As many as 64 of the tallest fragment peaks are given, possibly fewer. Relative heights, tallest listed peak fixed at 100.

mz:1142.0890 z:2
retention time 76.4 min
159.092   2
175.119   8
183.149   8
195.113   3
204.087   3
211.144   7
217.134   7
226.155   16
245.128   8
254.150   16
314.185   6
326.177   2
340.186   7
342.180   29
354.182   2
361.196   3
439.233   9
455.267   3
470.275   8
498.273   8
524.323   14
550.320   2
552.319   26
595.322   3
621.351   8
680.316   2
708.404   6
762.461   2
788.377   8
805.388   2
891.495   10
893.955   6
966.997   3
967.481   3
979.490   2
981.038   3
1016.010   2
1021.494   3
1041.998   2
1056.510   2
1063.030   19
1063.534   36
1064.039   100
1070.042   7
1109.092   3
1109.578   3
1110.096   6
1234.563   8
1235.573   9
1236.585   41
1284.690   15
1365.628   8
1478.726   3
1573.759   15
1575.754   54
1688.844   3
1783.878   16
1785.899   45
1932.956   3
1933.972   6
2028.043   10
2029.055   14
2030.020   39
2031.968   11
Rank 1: (+57.02)-VPPFPLPLEPC(+57.02)TQEFLWR
Confidence: 80%
Neutral mass: 2282.163 Da
Fragment matches:
175.12 y1
361.20 y2
621.35 y4
979.49 y7
1236.59 y9
1365.63 y10
1478.73 y11
1575.75 y12
788.38 y12^2
1688.84 y13
1785.90 y14
1932.96 y15
967.00 y15^2
2030.02 y16
1064.04 y17^2
254.15 b2
498.27 b4
595.32 b5
708.40 b6
226.16 a2
470.28 a4
183.15 internal PL-CO
195.11 internal PP
211.14 internal PL
217.13 internal PF-CO
245.13 internal PF
340.19 internal PLE
342.18 internal PPF
439.23 internal PPFP
455.27 internal PFPL
550.32 internal PLPLE
552.32 internal PPFPL
159.09 imm W
1933.97 y15 M+1

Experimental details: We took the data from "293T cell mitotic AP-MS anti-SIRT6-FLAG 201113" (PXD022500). The sample originates from Homo sapiens. The sample: strain: HEK293T; material: cells; treatment: paclitaxel (mitotic arrest); time: mitosis; medium: DMEM with 10% fetal bovine serum; extract: anti-FLAG immunoprecipitation, in-gel digest. Proteolysis: trypsin. Fragmentation: HCD; instrument: Q Exactive HF.